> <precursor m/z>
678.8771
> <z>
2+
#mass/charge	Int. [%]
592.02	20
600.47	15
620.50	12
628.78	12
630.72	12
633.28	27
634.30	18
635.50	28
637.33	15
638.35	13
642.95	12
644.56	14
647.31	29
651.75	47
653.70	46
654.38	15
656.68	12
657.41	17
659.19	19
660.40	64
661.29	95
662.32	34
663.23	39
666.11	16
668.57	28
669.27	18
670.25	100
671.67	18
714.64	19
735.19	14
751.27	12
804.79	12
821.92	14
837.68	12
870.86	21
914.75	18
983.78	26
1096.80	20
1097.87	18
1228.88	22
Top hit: KAQDAEQVLLNK
Probability correct: 99%
Modified residues: none
Precursor mass error: -0.9 ppm
Explained intensity: 20%
Bonds covered: 5 of 11
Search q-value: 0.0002
Observed mass: 1355.740 Da
Residues whose order the peaks leave open: A2-D4, A5-E6, Q7-L9, N11-K12
Marked peaks: 714.64 = y6, 914.75 = y8, 1228.88 = y11, 983.78 = b9, 1096.80 = b10, 670.25 = precursor-H2O 2+

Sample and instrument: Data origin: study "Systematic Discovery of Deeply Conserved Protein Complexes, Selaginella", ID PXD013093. Species sampled: Selaginella moellendorffii. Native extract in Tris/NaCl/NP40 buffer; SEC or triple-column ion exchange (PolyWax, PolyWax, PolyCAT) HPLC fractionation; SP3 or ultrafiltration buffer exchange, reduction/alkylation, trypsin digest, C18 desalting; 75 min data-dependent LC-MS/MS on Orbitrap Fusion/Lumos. Sample details: run type: fraction series; material: green tissue; extract: native protein extract, size exclusion chromatography; fraction: SEC fraction 03. The sample was digested using trypsin. Spectra were acquired on Orbitrap Fusion Lumos. Fragment masses are of low resolution, good to about 0.5 m/z.